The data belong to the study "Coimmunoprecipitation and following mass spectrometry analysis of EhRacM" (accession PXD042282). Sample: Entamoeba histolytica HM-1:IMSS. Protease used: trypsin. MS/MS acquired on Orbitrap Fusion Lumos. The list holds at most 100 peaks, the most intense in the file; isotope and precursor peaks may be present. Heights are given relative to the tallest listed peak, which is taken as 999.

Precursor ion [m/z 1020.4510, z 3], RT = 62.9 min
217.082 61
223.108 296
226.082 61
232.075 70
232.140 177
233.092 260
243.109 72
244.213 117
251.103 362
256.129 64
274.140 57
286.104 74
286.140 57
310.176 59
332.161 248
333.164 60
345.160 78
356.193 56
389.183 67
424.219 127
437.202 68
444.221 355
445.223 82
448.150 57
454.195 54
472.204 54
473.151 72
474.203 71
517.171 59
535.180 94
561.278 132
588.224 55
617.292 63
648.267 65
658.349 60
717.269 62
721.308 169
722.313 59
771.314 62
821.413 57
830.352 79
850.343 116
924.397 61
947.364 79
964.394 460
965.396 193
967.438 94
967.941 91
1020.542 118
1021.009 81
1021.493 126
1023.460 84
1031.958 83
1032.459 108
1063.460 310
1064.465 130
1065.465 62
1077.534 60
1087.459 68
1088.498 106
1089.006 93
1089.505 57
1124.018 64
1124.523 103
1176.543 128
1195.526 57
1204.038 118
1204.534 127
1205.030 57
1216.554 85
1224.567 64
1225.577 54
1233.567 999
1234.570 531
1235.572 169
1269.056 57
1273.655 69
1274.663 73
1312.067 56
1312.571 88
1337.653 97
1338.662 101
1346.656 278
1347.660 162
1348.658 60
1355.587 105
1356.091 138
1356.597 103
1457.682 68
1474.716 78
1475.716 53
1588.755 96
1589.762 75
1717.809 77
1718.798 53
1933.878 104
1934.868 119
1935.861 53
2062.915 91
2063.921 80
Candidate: YSVSSEC[Carbamidomethyl]AIESEENQIGLVNEC[Carbamidomethyl]HNYK
Posterior probability: 0.99
Alternatives: -
Modified residues: carbamidomethylation on C7 and carbamidomethylation on C22; Formula: C127H195N35O49S2; Organism: Entamoeba histolytica; Neutral mass: 3058.331 Da; Order taken from the database: Y1-S2, S5-E6, S11-E12, Y25-K26
Matched peaks: y10 1233.567, y10+i 1234.570, y7 964.394, b2 251.103, y8 1063.460, a2 223.108, y11 1346.656, b2-18 233.092, b3-18 332.161, y7+i 965.396, y5 721.308, y10+2i 1235.572, y11+i 1347.660, y23(2+)+i 1356.091, y4 561.278, y8+i 1064.465, y9 1176.543, y3 424.219, y20(2+)+i 1204.534, y16+i 1934.868, y20(2+) 1204.038, y6 850.343, y17(2+)+i 1032.459, y18(2+) 1088.498, y23(2+) 1355.587, y16 1933.878, y19(2+)+i 1124.523, y23(2+)+2i 1356.597, y13 1588.755, y16(2+) 967.438, y18(2+)+i 1089.006, y17 2062.915, y16(2+)+i 967.941, y22(2+)+i 1312.571, y10-17 1216.554, y17(2+) 1031.958, y17+i 2063.921, y7-17 947.364, int(C[Carbamidomethyl]AI) 345.160, y12 1474.716, y14 1717.809, y13+i 1589.762, int(NQ) 243.109, int(EC[Carbamidomethyl]AI) 474.203, int(C[Carbamidomethyl]A) 232.075, b4 437.202, y12-17 1457.682, int(SVS-18) 256.129, y19(2+) 1124.018, y10(2+) 617.292, y8+2i 1065.465, int(SE) 217.082, y11+2i 1348.658, b3-18+i 333.164, y2 310.176, y5+i 722.313, int(SVS) 274.140, int(SEC[Carbamidomethyl]A) 448.150, y18(2+)+2i 1089.505, y20(2+)+2i 1205.030, y20-17(2+) 1195.526, int(NQI) 356.193, y22(2+) 1312.067, y12+i 1475.716, y16+2i 1935.861, y14+i 1718.798
Looks chimeric with: LGTETTVLM[Oxidation]QQYTLPDGR [z=2] - y2 232.140, y4 444.221, y6 658.349, y7 821.413, y9 1077.534, y10 1224.567, y11 1337.653